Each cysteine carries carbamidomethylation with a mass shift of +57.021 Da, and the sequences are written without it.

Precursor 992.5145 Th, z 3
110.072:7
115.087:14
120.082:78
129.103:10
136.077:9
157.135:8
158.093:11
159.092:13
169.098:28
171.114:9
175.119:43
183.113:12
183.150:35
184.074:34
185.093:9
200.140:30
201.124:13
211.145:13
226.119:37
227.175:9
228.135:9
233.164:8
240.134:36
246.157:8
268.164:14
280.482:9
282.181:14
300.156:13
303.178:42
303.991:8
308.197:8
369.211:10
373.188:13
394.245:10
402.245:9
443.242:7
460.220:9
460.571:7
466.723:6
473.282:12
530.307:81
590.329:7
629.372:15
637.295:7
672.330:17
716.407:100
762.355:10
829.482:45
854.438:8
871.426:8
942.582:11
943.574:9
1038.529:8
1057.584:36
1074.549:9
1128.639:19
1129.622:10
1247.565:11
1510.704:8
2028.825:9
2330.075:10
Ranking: {"GMPLASEM[+15.9949]LDTISPQFLADLLSVGAVGAR": "55%", "GM[+15.9949]PLASEMLDTISPQFLADLLSVGAVGAR": "35%"}
Organism: Neurospora crassa
Annotated peaks under the best match:
m/z 120.082: Imm-F
m/z 158.093: y1-NH3
m/z 171.114: internal-AV
m/z 175.119: y1
m/z 183.113: internal-IS-H2O
m/z 183.150: internal-PL-CO
m/z 185.093: internal-SP
m/z 201.124: internal-IS
m/z 211.145: internal-PL
m/z 226.119: internal-PQ
m/z 227.175: internal-LL
m/z 228.135: internal-VGA
m/z 246.157: y2
m/z 282.181: internal-PLA
m/z 300.156: internal-LAD
m/z 303.178: y3
m/z 369.211: internal-PLAS
m/z 373.188: internal-PQF
m/z 402.245: y4
m/z 460.220: internal-SPQF
m/z 473.282: y5
m/z 530.307: y6
m/z 629.372: y7
m/z 716.407: y8
m/z 829.482: y9
m/z 942.582: y10
m/z 1057.584: y11
m/z 1128.639: y12

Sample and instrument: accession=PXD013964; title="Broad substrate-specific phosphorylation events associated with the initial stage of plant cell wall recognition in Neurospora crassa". Sample source (organism): Neurospora crassa. Sample details: strain: FGSC 2489; genotype: wild type; medium: Vogel's salts, pre-grown on 2% sucrose; treatment: cellobiose; dose: 0.5%; time: 2 minute. The protein sample was treated with trypsin for digestion. MS instrument: Q Exactive.